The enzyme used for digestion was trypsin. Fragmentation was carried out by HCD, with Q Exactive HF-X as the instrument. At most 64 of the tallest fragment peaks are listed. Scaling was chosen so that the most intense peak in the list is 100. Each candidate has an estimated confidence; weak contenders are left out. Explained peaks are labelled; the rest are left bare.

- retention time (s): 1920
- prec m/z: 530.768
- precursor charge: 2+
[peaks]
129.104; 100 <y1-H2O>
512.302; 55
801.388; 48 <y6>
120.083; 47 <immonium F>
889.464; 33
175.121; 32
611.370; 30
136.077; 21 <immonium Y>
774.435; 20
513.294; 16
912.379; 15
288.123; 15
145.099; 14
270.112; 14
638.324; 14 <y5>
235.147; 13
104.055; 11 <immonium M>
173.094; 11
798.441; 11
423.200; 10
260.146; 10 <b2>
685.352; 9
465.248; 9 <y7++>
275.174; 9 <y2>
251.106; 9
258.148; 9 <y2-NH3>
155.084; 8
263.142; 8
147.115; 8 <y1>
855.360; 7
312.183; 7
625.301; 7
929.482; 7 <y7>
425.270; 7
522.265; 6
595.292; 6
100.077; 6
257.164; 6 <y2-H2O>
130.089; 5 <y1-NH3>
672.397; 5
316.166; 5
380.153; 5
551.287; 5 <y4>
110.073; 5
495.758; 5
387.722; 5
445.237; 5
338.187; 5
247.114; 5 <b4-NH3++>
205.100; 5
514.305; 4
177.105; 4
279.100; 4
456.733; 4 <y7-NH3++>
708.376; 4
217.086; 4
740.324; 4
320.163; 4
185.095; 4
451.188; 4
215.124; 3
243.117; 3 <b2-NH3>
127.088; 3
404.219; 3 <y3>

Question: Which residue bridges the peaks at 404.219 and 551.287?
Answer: The match is phenylalanine (F): gap 147.068, residue mass 147.068.

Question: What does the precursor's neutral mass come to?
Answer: 1059.521 Da, which is the difference m/z − 1.00728 multiplied by 2.

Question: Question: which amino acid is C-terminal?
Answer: K = lysine.

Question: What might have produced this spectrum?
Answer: MKYSFEQK
Chance of being right: 99%
Likely interfering peptide: ATDYVSIHR/2 at m/z 531.28, with b2 at 173.094, y1 at 175.121, b3 at 288.123, y2 at 312.183, y3 at 425.270, b4 at 451.188, y4 at 512.302, y5 at 611.370, y6 at 774.435, y7 at 889.464